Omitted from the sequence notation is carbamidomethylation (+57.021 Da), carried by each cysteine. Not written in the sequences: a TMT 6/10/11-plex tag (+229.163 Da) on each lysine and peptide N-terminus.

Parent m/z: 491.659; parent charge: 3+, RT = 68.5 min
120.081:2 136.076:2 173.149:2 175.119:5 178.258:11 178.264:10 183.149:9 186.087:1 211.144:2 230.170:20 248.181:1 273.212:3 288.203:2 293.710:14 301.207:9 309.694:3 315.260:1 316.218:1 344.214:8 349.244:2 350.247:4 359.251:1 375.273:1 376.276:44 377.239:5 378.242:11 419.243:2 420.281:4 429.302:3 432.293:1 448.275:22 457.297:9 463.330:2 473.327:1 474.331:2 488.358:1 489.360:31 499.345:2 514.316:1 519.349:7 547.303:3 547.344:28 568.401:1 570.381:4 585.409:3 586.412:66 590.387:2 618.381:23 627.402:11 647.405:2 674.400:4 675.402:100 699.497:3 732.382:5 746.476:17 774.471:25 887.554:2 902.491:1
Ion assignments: 376.276 y_1 +K; 489.360 y_2 +L; 586.412 y_3 +P; 293.710 y_3++; 699.497 y_4 +L; 301.207 b_1 +A; 448.275 b_2 +F; 547.344 b_3 +V; 618.381 b_4 +A; 675.402 b_5 +G; 774.471 b_6 +V; 887.554 b_7 +L; 359.251 y_1-NH3; 568.401 y_3-H2O; 273.212 a_1; 420.281 a_2; 519.349 a_3; 590.387 a_4; 647.405 a_5; 746.476 a_6; 183.149 int(LP-CO); 211.144 int(LP); 120.081 imm(F); 230.170 intact tag
Candidate: AFVAGVLPLK
Confidence in the match: 0.99
Modified residues: only the fixed ones; Formula: C66[13C]8H123N13[15N]2O15; Bonds covered: 9 of 9; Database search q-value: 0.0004; Observed mass: 1471.955 Da; Residues whose order the peaks leave open: none

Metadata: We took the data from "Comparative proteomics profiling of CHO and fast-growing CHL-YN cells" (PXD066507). The sample material stems from Cricetulus griseus. Recorded for this sample: tmt channels: CHO-K1-IgG cells, CHL-YN-IgG cells, lung tissue (triplicates); fraction: 23. Digestion of the proteins employed trypsin. The measurements used Orbitrap Fusion Lumos as the mass spectrometer and HCD for fragmentation.